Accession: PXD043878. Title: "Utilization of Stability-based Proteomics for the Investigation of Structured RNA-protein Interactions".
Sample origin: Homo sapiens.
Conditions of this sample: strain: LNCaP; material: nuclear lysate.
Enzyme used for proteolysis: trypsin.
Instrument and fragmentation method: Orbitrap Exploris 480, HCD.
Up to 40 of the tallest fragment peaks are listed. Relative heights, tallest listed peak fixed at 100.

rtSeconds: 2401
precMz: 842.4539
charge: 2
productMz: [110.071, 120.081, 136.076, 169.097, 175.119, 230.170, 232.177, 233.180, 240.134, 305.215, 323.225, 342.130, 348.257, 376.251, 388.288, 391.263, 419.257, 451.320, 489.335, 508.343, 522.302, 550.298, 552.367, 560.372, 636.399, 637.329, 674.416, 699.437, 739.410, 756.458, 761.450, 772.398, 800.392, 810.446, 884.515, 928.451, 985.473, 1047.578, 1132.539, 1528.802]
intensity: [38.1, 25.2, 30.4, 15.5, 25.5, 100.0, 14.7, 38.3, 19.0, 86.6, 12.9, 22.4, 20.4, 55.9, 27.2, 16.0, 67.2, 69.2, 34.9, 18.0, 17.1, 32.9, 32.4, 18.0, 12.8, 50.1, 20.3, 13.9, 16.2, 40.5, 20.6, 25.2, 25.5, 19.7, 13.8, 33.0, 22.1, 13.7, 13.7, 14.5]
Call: [TMTpro]-NMSYQGFTK[TMTpro] (secure)
Mods: a TMTpro tag on the N-terminus and a TMTpro tag on K9; Elemental formula: C63[13C]14H120N14[15N]4O21S; Mass error: -0.9 ppm; Bond coverage: 8 of 8; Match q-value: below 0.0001; Protein: Leucine--tRNA ligase, cytoplasmic (LARS1, Q9P2J5); Taxon: Homo sapiens; Neutral mass: 1682.893 Da; Residues the ladder does not order: none
Ion assignments: y1 +K[TMTpro] 451.320; y2 +T 552.367; y3 +F 699.437; y4 +G 756.458; y5 +Q 884.515; y6 +Y 1047.578; b1 +[TMTpro]-N 419.257; b2 +M 550.298; b3 +S 637.329; b4 +Y 800.392; b5 +Q 928.451; b6 +G 985.473; b7 +F 1132.539; a1 391.263; a2 522.302; a4 772.398; F immonium 120.081; Y immonium 136.076; intact tag 305.215